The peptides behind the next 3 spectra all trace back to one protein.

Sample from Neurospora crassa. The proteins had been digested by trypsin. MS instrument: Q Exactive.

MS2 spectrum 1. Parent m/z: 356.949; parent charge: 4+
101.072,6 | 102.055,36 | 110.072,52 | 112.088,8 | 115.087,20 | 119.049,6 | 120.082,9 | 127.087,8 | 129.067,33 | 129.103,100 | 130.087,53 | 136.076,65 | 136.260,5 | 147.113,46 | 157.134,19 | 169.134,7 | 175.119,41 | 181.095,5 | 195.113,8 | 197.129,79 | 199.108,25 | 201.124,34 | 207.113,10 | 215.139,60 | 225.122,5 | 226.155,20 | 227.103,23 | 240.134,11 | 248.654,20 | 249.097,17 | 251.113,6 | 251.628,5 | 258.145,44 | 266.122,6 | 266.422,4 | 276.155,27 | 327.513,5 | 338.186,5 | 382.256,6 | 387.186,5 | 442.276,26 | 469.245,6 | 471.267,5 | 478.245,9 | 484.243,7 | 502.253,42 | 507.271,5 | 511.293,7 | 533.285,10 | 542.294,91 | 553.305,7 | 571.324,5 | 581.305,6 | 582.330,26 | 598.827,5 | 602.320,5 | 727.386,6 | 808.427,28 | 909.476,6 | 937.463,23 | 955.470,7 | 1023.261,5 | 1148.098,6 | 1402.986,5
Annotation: y1 +K at 147.113 | y2 +E at 276.155 | y4 +PE at 502.253 | y4 2+ at 251.628 | y6 +PK at 727.386 | y8 3+ +ER at 338.186 | y9 2+ +A at 542.294 | y10 2+ +I at 598.827 | y1-H2O at 129.103 | y1-NH3 at 130.087 | y2-H2O at 258.145 | y3-H2O at 387.186 | y4-H2O at 484.243 | y9-H2O 2+ at 533.285 | a2 at 201.124 | RPK internal at 382.256 | immonium E at 102.055 | immonium R-NH3 at 112.088
Ranked matches:
#1 VEIAERPKPEEK: 0.99

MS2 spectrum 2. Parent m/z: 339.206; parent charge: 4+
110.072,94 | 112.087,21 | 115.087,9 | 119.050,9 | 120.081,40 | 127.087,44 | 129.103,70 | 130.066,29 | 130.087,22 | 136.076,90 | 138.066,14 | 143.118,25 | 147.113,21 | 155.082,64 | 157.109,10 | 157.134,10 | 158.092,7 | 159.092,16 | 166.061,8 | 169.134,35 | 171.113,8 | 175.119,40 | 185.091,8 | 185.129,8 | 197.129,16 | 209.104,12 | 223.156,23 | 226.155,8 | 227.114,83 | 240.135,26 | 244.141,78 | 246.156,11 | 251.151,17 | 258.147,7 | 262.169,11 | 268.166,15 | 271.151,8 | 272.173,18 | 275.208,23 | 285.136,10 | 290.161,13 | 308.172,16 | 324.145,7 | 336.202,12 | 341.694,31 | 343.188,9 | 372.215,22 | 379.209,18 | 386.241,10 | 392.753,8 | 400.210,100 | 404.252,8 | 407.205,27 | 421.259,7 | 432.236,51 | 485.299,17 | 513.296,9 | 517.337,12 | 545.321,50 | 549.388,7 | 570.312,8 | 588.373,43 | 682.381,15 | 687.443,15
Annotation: y1 +K at 147.113 | y2 +K at 275.208 | y3 +E at 404.252 | y4 +L at 517.337 | y5 +A at 588.373 | y6 +V at 687.443 | y7 2+ +P at 392.753 | y7 3+ at 262.169 | y8 2+ +G at 421.259 | b2 +RW at 343.188 | b3 +G at 400.210 | b4 +L at 513.296 | b5 +G at 570.312 | y1-H2O at 129.103 | y1-NH3 at 130.087 | y3-H2O at 386.241 | a3 at 372.215 | a4 at 485.299 | LGP internal at 268.166 | immonium R-NH3 at 112.087 | immonium W at 159.092
Ranked matches:
#1 RWGLGPVALEKK: 0.99

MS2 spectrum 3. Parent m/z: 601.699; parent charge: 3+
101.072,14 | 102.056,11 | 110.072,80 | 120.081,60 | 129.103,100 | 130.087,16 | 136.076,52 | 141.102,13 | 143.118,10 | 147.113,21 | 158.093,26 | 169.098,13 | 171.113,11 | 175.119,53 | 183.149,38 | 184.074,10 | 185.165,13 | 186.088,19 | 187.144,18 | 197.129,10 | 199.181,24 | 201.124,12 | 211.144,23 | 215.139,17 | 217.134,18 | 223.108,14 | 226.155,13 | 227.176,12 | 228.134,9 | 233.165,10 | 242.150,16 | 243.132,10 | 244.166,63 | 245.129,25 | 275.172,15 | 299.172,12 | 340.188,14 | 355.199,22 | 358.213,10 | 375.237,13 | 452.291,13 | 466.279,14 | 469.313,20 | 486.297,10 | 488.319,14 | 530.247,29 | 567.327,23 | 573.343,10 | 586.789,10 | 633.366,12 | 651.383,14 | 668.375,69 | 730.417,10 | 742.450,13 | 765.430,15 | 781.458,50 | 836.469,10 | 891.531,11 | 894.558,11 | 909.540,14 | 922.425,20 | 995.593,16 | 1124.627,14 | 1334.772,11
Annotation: y1 +R at 175.119 | y3 +YK at 466.279 | y4 +T at 567.327 | y5 +T at 668.375 | y6 +L at 781.458 | y8 +TL at 995.593 | y9 +E at 1124.627 | y11 +PL at 1334.772 | b4 at 469.313 | b8 at 909.540 | y1-NH3 at 158.093 | b2-NH3 at 211.144 | b4-NH3 at 452.291 | b4-H2O 2+ at 226.155 | b5-NH3 2+ at 275.172 | b8-H2O at 891.531 | PLE internal at 340.188 | immonium Q at 101.072 | immonium E at 102.056 | immonium Y at 136.076
Ranked matches:
#1 KVIQPLETLLTTYKR: 0.99

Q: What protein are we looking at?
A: H/ACA ribonucleoprotein complex subunit CBF5 (NCU01290, Q1K6T3).

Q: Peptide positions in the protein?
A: KVIQPLETLLTTYKR (257-271), RWGLGPVALEKK (352-363), VEIAERPKPEEK (413-424).

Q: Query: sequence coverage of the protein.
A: Of the 480 residues in the protein, the peptides cover 39, or 8%.